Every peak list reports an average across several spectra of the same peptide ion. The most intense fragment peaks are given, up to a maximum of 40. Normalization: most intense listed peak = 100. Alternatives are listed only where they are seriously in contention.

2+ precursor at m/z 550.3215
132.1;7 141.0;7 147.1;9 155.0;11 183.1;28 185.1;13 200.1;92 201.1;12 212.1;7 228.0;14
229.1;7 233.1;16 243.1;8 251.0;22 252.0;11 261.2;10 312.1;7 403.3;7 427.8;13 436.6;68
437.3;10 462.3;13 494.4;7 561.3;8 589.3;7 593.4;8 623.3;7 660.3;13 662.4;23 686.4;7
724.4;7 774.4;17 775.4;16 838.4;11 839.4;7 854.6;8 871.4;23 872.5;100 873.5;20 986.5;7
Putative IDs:
- NIPLTVTVDK (confidence 99%)
Molecular formula: C49H86N12O16; Cleavages seen: 7 of 9
Fragment ions: y1 at 147.1, a2 at 200.1, b2 at 228.0, y8-18^2+ at 427.8, y8^2+ at 436.6, y4 at 462.3, y5 at 561.3, y6 at 662.4, y7 at 775.4, b8 at 838.4, b8 13C at 839.4, y8-18 at 854.6, y8 at 872.5, y8 13C at 873.5

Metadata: The sample was sourced from Escherichia coli. Ions fragmented via HCD. The fragment scans are low resolution (about ±0.5 m/z).